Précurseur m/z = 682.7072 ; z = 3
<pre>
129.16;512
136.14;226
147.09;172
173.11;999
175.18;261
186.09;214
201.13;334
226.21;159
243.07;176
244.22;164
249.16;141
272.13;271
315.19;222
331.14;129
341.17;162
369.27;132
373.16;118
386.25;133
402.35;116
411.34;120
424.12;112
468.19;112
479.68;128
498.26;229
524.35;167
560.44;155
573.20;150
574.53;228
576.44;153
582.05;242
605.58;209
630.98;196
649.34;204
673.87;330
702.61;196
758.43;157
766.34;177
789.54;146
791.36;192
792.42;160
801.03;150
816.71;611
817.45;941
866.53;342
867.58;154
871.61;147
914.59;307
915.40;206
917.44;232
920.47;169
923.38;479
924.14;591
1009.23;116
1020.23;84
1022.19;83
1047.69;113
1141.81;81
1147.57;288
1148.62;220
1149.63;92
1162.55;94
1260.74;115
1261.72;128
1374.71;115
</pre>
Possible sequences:
1. SLNVTSALITEKDKELER (99%)
Modified residues: none
Matched intensity: 39%
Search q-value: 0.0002
Precursor neutral mass: 2045.100 Da
Order taken from the database: S1-L2, S6-L8, T10-E11, D13-E17
Ion assignments:
mz,ion
173.11,a2
175.18,y1
201.13,b2
315.19,b3
386.25,a4
498.26,b5-17
574.53,y9^2
630.98,y10^2
766.34,y13^2
789.54,y6
816.71,y14^2
866.53,y15^2
914.59,y16-18^2
917.44,y7
923.38,y16^2
1147.57,y9
1148.62,y9+i
1260.74,y10

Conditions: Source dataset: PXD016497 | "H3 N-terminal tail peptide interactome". The biological source of the sample is Xenopus laevis. The sample: material: egg extract; extract: biotinylated H3.3 N-terminal tail peptide pull-down, streptavidin beads. Proteins were cut into peptides with trypsin. MS/MS on Orbitrap Fusion, fragmentation by HCD. Fragment masses are of low resolution, good to about 0.5 m/z.